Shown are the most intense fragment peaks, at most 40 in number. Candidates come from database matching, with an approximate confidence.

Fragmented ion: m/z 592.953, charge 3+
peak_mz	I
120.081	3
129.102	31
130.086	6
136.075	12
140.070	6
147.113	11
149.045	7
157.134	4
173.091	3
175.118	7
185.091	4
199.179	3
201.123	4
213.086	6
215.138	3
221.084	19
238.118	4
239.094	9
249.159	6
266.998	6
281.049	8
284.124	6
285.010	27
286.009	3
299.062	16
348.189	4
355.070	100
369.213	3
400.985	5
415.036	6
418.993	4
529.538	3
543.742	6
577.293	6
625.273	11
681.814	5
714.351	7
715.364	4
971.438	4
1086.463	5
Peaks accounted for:
147.11 y1 +K
348.19 y3 +SN
577.29 y6 +SAA
714.35 y7 +H
1086.46 y10 +DEQ
543.74 y10^2
625.27 y11^2 +Y
681.81 y12^2 +L
129.10 y1-18
130.09 y1-17
213.09 b2-18
284.12 b3-18
136.08 imm Y
Putative peptide: ETALLYDEQHSAASNK, 99%
PTMs: none; Calculated mass: 1775.8326 Da; Explained intensity: 30%; Backbone bonds with an ion: 7 of 15; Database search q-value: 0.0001; Order taken from the database: E1-L4, D7-Q9, S11-A13, S14-N15

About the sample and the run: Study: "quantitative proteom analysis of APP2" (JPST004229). Sample: Arabidopsis thaliana. enzyme=trypsin. Instrument and fragmentation method: Orbitrap Exploris 480, HCD.